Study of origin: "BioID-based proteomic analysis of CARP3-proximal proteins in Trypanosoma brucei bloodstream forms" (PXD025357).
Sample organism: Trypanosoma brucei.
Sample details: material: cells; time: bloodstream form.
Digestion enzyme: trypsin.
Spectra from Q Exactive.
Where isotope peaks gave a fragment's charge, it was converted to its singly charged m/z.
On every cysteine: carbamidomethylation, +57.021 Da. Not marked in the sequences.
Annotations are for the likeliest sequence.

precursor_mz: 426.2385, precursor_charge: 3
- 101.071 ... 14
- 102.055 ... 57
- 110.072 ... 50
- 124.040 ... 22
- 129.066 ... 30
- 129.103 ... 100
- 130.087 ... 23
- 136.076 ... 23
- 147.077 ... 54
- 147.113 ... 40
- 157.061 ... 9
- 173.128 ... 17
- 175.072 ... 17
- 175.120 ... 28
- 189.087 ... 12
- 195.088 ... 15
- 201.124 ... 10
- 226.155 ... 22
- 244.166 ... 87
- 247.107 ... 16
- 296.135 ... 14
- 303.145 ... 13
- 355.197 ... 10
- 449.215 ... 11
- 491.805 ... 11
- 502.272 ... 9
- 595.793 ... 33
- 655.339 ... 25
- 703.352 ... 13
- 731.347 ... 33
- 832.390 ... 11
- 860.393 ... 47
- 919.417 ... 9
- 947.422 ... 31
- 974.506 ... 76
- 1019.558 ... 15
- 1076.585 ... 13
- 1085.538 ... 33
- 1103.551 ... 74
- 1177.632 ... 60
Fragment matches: 102.06 is imm(E); 110.07 is imm(H); 129.10 is y1-H2O; 130.09 is y1-NH3; 147.11 is y1; 173.13 is a2; 201.12 is b2; 1019.56 is y8; 1076.59 is y9; 1177.63 is y10
Candidates:
  VTGHLKDELHK [90%]
Modified residues: none
Elemental formula: C56H93N17O17
Mass error: +0.1 ppm
Backbone bonds with an ion: 4 of 10
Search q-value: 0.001
Measured neutral mass: 1275.694 Da
Order not fixed by the main ion series: H4-H10